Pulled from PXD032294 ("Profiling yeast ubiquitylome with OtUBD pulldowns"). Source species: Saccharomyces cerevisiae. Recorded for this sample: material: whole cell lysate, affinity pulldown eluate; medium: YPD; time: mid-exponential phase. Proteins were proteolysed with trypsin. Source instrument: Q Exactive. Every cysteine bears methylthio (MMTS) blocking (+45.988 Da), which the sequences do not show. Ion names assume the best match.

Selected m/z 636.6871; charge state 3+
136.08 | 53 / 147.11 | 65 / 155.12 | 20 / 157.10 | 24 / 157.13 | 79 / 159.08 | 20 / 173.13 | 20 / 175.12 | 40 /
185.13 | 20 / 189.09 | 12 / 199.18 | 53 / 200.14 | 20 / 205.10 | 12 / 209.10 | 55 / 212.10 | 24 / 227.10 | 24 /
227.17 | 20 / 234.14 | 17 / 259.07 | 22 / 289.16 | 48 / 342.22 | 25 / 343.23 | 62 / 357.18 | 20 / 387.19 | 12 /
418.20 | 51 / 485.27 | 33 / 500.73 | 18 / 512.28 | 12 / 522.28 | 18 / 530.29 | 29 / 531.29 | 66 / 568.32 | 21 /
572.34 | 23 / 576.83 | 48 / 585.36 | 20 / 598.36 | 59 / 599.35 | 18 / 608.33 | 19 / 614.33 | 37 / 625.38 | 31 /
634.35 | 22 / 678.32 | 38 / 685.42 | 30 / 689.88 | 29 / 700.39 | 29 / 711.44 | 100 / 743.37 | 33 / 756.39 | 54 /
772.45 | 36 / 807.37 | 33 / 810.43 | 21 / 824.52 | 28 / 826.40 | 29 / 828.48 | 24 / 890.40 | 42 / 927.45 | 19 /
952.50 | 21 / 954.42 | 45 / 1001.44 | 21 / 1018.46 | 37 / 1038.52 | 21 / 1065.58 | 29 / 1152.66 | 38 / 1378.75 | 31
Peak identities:
  147.11 y1 +K
  343.23 y3 +PV
  585.36 y5 +LE
  700.39 y6 +D
  828.48 y7 +K
  1152.66 y10 +PNL
  576.83 y10²⁺
  1378.75 y12 +PE
  689.88 y12²⁺
  200.14 b2 +KA
  530.29 b6
  756.39 b8 +PE
  568.32 y10-NH3²⁺
  810.43 y15-H2O²⁺
  512.28 b6-H2O
  357.18 ASTP internal
Interpretation: KAAASTPEPNLKDLEPVK
P(correct): 90%
Mods: none
Precursor mass error: +1.6 ppm
Explained intensity: 25%
Backbone bonds with an ion: 8 of 17
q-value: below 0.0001
Residues whose order the peaks leave open: K1-A2, A3-T6, P7-E8, P9-L11, L14-E15, P16-V17